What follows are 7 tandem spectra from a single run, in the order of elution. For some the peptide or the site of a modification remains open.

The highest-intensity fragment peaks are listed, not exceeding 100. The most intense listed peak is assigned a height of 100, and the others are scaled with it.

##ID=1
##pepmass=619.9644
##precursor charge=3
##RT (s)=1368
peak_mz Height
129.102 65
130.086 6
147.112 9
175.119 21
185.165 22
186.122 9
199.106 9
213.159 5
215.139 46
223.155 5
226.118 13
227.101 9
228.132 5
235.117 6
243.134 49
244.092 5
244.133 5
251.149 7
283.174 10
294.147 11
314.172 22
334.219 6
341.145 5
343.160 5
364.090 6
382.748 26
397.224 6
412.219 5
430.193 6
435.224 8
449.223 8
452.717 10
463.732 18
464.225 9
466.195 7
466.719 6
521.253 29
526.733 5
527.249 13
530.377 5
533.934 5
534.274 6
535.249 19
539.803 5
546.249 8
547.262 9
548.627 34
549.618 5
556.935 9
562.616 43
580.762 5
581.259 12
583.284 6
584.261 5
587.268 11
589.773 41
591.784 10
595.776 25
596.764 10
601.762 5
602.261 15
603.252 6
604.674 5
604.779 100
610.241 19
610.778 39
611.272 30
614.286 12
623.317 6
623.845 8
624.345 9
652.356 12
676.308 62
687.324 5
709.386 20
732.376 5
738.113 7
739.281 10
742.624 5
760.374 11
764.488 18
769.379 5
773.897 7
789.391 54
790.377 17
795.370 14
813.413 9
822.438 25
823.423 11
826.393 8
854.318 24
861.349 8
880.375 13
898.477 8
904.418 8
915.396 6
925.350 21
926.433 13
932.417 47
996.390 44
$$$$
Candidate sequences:
  GDTRGPPNHHLGPMSER - probable, 90%
What each peak is: y(1) at 175.119, y(8)++ at 463.732, b(9)++ at 466.719, b(10)-NH3++ at 526.733, b(10)++ at 535.249, y(15)+++ at 562.616, y(10)-NH3++ at 580.762, b(11)-NH3++ at 583.284, b(11)++ at 591.784, y(5)-NH3 at 602.261, precursor-NH3+++ at 614.286, y(6) at 676.308, y(7) at 789.391, b(8) at 795.370, b(9)-NH3 at 915.396, y(8) at 926.433, b(9) at 932.417

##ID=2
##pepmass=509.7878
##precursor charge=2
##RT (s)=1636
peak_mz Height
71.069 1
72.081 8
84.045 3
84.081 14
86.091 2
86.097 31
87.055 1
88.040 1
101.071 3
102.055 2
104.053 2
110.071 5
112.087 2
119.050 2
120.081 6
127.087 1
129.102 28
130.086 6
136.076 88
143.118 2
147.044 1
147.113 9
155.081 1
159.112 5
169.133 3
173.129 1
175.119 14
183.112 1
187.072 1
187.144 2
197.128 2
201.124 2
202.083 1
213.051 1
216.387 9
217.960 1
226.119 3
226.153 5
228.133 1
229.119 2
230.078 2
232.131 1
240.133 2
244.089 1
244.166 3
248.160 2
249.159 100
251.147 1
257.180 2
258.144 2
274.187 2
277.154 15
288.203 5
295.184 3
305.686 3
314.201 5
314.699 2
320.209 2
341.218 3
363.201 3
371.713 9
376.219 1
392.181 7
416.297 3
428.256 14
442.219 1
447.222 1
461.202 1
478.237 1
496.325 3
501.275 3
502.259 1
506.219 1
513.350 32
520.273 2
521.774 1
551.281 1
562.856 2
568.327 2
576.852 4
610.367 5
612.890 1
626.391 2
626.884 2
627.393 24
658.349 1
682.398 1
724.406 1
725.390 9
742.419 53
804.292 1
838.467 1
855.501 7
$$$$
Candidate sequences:
  YIDNPKLR - confident, 99%
What each peak is: K-NH3 immonium at 84.081, L/I immonium at 86.097, N immonium at 87.055, D immonium at 88.040, R-NH3 immonium at 112.087, Y immonium at 136.076, y(1) at 175.119, internal ID-CO at 201.124, internal DN-CO at 202.083, internal PK at 226.153, internal ID at 229.119, internal DN at 230.078, a(2) at 249.159, y(4)++ at 257.180, b(2) at 277.154, y(2) at 288.203, y(5)-NH3++ at 305.686, y(5)++ at 314.201, y(6)-NH3++ at 363.201, y(6)++ at 371.713, b(3) at 392.181, y(3) at 416.297, y(7)++ at 428.256, y(4)-NH3 at 496.325, precursor-NH3++ at 501.275, b(4) at 506.219, y(4) at 513.350, y(5)-NH3 at 610.367, y(5) at 627.393, y(6)-H2O at 724.406, y(6)-NH3 at 725.390, y(6) at 742.419, y(7) at 855.501

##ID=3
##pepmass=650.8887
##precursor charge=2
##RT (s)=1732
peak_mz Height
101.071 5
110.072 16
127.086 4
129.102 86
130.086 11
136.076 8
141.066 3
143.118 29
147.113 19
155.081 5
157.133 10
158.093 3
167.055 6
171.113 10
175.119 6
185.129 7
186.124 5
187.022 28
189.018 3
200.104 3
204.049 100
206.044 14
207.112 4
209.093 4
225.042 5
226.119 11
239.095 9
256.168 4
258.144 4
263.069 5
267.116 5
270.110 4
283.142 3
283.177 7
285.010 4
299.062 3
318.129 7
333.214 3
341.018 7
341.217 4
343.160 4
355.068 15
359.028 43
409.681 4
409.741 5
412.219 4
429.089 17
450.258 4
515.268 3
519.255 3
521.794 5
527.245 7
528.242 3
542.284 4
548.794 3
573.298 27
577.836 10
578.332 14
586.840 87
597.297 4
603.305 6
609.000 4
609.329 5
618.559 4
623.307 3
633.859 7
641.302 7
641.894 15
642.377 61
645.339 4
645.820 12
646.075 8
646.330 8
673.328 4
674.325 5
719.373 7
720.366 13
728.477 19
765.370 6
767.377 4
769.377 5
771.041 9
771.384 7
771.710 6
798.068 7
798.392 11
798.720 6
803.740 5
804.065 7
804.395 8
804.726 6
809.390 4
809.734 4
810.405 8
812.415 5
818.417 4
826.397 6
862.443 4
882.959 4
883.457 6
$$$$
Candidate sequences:
  RLTSDLGRAAIK - likely, 75%
What each peak is: y(1)-H2O at 129.102, y(1)-NH3 at 130.086, y(1) at 147.113, b(8)++ at 450.258, b(5) at 573.298, b(11)++ at 577.836, precursor-NH3++ at 642.377, y(7) at 728.477

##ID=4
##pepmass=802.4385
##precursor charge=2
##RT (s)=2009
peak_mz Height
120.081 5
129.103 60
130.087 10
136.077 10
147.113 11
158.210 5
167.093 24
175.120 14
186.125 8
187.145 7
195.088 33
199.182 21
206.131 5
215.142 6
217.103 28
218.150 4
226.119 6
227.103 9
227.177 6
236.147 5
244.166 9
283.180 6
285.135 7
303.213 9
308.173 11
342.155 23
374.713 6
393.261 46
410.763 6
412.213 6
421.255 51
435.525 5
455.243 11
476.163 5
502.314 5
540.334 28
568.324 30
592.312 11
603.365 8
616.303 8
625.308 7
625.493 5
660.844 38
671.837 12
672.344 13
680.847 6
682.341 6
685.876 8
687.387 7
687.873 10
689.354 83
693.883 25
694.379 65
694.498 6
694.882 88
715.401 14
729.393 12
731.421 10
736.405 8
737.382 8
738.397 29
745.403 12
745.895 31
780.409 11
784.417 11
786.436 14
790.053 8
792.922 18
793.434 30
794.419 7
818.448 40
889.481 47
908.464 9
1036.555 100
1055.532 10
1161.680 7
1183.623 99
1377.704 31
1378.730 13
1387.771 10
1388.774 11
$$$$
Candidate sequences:
  IIGHFFASQTAQRK - confident, 99%
What each peak is: F immonium at 120.081, y(1)-H2O at 129.103, y(1)-NH3 at 130.087, y(1) at 147.113, internal GH-CO at 167.093, internal GH at 195.088, a(2) at 199.182, b(2) at 227.177, internal HF at 285.135, y(2) at 303.213, internal IGH at 308.173, internal GHF at 342.155, a(4) at 393.261, b(4) at 421.255, internal IGHF at 455.243, y(4) at 502.314, b(5) at 568.324, y(10)++ at 592.312, y(5) at 603.365, y(11)++ at 660.844, y(12)-NH3++ at 680.847, y(12)++ at 689.354, b(6) at 715.401, b(13)++ at 729.393, y(6) at 731.421, y(13)-NH3++ at 737.382, y(13)++ at 745.895, b(7) at 786.436, precursor-H2O++ at 793.434, y(7) at 818.448, y(8) at 889.481, y(9) at 1036.555, y(10) at 1183.623, y(12) at 1377.704

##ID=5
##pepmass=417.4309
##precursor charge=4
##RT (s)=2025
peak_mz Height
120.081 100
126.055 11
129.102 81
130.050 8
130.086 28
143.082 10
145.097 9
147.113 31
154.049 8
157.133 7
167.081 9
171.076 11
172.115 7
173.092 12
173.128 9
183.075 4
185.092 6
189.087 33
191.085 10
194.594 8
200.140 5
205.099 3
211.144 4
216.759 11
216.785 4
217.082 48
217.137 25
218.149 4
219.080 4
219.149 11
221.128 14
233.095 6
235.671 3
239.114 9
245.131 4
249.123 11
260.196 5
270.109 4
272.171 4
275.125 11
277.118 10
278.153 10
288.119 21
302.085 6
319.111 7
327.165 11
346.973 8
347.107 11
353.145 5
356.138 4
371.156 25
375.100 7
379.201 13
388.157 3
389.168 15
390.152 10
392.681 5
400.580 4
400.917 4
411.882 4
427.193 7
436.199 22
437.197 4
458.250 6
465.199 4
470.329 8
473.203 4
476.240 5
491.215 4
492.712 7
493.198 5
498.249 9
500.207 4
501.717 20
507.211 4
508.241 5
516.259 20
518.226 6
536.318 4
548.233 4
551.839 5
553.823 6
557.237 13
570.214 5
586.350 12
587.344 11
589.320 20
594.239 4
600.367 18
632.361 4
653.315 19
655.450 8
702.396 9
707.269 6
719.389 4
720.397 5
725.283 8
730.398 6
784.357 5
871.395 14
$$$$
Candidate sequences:
  SEATFEMSMHHTMK - confident, 99%
What each peak is: F immonium at 120.081, y(1)-H2O at 129.102, y(1)-NH3 at 130.086, internal AT-CO at 145.097, y(1) at 147.113, internal AT at 173.092, a(2) at 189.087, internal MS-CO at 191.085, internal TM-CO at 205.099, b(2) at 217.082, internal MS at 219.080, internal TF-CO at 221.128, internal TM at 233.095, internal HT at 239.114, internal TF at 249.123, b(3)-H2O at 270.109, internal HH at 275.125, internal FE at 277.118, y(2) at 278.153, b(3) at 288.119, y(5)++ at 327.165, internal SMH at 356.138, b(4)-H2O at 371.156, y(3) at 379.201, b(4) at 389.168, y(6)++ at 392.681, y(7)-H2O++ at 427.193, y(7)++ at 436.199, y(8)-H2O++ at 492.712, y(8)-NH3++ at 493.198, y(4)-H2O at 498.249, y(8)++ at 501.717, internal MHHT at 507.211, y(4) at 516.259, b(5)-H2O at 518.226, y(9)-H2O++ at 557.237, y(5) at 653.315, y(6) at 784.357, y(7) at 871.395

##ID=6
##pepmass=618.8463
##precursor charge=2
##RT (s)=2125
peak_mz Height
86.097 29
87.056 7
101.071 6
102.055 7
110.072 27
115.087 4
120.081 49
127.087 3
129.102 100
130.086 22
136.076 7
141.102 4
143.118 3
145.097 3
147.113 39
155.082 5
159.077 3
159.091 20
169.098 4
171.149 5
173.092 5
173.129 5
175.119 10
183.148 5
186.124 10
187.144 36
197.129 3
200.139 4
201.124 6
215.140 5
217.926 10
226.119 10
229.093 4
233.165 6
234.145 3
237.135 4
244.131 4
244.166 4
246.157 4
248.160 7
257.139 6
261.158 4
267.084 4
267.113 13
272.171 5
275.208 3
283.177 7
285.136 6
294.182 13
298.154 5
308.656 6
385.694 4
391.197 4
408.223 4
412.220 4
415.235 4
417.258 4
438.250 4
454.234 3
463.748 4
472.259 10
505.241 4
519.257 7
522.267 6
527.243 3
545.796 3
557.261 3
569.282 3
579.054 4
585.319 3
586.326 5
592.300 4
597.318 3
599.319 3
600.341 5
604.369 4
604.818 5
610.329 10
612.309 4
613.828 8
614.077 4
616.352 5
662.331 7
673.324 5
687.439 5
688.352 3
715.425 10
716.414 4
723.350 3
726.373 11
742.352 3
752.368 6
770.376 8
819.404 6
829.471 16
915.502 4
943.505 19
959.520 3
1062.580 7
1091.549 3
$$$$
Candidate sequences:
  FLRQAVNNFK - confident, 99%
What each peak is: L/I immonium at 86.097, N immonium at 87.056, Q immonium at 101.071, F immonium at 120.081, y(1)-H2O at 129.102, y(1)-NH3 at 130.086, y(1) at 147.113, a(2) at 233.165, b(2) at 261.158, y(2) at 294.182, y(3)-NH3 at 391.197, y(3) at 408.223, b(7)++ at 415.235, b(3) at 417.258, b(8)-NH3++ at 463.748, b(8)++ at 472.259, y(4)-NH3 at 505.241, y(4) at 522.267, b(9)++ at 545.796, b(5)-NH3 at 599.319, precursor-NH3++ at 610.329, b(5) at 616.352, b(6) at 715.425, b(7) at 829.471, b(8) at 943.505, y(8)-NH3 at 959.520

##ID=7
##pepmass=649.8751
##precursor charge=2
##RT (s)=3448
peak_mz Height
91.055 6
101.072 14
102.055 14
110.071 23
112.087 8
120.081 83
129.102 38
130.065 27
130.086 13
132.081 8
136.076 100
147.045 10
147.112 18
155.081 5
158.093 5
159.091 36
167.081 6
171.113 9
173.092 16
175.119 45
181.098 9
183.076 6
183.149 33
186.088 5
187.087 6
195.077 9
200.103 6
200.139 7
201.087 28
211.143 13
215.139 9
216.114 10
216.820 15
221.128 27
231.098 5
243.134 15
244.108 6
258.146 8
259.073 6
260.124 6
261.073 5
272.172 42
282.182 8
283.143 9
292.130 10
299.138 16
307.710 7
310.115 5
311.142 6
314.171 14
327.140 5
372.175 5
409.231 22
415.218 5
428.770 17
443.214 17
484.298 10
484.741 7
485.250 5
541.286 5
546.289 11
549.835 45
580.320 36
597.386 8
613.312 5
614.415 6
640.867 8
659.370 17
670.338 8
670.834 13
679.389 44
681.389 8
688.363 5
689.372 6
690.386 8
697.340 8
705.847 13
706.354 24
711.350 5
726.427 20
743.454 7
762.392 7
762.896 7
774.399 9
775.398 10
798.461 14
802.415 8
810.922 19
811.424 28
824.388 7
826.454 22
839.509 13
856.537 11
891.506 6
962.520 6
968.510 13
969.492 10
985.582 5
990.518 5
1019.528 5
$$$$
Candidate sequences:
  AELELELGRIR - confident, 99%
What each peak is: E immonium at 102.055, R-NH3 immonium at 112.087, y(1)-NH3 at 158.093, a(2) at 173.092, y(1) at 175.119, b(2)-H2O at 183.076, b(2) at 201.087, y(5)++ at 307.710, b(3) at 314.171, a(4) at 415.218, y(7)++ at 428.770, b(4) at 443.214, y(4)-NH3 at 484.298, y(9)++ at 549.835, y(5)-NH3 at 597.386, y(5) at 614.415, precursor-H2O++ at 640.867, y(6)-NH3 at 726.427, y(6) at 743.454, y(7)-NH3 at 839.509, y(7) at 856.537, y(8) at 985.582

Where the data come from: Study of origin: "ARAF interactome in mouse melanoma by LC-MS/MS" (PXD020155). Sample: Mus musculus. Experimental condition: strain: NRAS-mutated mouse melanoma cells; material: cultured melanoma cells; medium: HAM F-12 with 10% fetal bovine serum; extract: anti-ARAF immunoprecipitation, on-bead tryptic digest. The proteins had been digested by trypsin. Data were collected with HCD fragmentation on Q Exactive HF-X.